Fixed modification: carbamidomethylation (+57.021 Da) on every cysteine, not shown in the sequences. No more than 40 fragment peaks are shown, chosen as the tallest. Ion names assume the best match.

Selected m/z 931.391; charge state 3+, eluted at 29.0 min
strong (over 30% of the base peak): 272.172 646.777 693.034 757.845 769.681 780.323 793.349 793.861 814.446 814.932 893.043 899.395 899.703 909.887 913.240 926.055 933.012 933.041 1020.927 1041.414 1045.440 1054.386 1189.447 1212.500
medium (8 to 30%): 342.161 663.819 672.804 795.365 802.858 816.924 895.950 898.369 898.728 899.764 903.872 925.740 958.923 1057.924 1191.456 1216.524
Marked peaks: y(2) +PR 272.172, y(9) 1189.447, y(16)^2 958.923, b(11)^2 672.804, b(13)-H2O^2 757.845, b(14)-H2O^2 793.349, b(14)-NH3^2 793.861, p-H3PO4^3 898.728
Candidate sequences:
1. KECEEEAINIQSTAPEEEHES[Phospho]PR: 60%
Neutral mass: 2791.151 Da

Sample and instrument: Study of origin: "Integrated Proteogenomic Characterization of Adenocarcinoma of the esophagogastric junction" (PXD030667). The sample derives from Homo sapiens. Protease for the digest: trypsin. Measurements were performed with autoflex as the instrument.